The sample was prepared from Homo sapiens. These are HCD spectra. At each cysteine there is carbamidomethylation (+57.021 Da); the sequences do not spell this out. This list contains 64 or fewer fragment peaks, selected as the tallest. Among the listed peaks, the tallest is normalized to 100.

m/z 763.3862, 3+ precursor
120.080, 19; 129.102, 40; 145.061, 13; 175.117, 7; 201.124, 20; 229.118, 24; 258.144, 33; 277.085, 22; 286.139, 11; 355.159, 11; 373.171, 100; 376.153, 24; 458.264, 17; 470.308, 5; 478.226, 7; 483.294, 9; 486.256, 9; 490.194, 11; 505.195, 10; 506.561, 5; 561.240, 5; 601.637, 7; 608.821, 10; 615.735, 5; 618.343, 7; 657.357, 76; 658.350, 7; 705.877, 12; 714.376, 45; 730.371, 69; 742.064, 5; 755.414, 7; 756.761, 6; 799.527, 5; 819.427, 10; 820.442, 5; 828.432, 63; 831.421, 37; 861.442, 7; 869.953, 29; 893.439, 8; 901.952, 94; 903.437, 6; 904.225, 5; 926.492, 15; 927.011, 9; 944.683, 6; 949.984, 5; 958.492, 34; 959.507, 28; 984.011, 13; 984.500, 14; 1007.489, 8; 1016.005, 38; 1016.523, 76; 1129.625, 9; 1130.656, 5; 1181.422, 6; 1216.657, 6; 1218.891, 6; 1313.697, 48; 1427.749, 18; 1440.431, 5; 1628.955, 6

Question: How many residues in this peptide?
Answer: Its length is 21 residues.

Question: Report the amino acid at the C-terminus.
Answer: Arginine [R].

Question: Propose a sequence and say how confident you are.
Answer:
#1 SGLDIM[Oxidation]EVNPSLGKTPEEVTR 99%

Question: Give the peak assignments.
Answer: b2 = 145.061 | y1 = 175.117 | internal-SL = 201.124 | internal-LD = 229.118 | b3 = 258.144 | internal-M[Oxidation]E = 277.085 | internal-GLD = 286.139 | b4-H2O = 355.159 | b4 = 373.171 | internal-DIM[Oxidation] = 376.153 | a5 = 458.264 | internal-PSLGK = 483.294 | b5 = 486.256 | internal-M[Oxidation]EVN = 490.194 | internal-DIM[Oxidation]E = 505.195 | y12²⁺ = 657.357 | y13²⁺ = 714.376 | y6 = 730.371 | y7 = 831.421 | y16-CH4SO²⁺ = 869.953 | y16-NH3²⁺ = 893.439 | y16²⁺ = 901.952 | y17-CH4SO²⁺ = 926.492 | y17-NH3²⁺ = 949.984 | y17²⁺ = 958.492 | y8 = 959.507 | y18-CH4SO²⁺ = 984.011 | y18-NH3²⁺ = 1007.489 | y18²⁺ = 1016.005 | y9 = 1016.523 | y10 = 1129.625 | y11 = 1216.657 | y12 = 1313.697 | y13 = 1427.749

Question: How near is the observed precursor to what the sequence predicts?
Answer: Against the calculated m/z of 763.3861, the error is +0.1 ppm.

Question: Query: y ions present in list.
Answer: y1, y6, y7, y8, y9, y10, y11, y12, y13, y16, y17 and y18.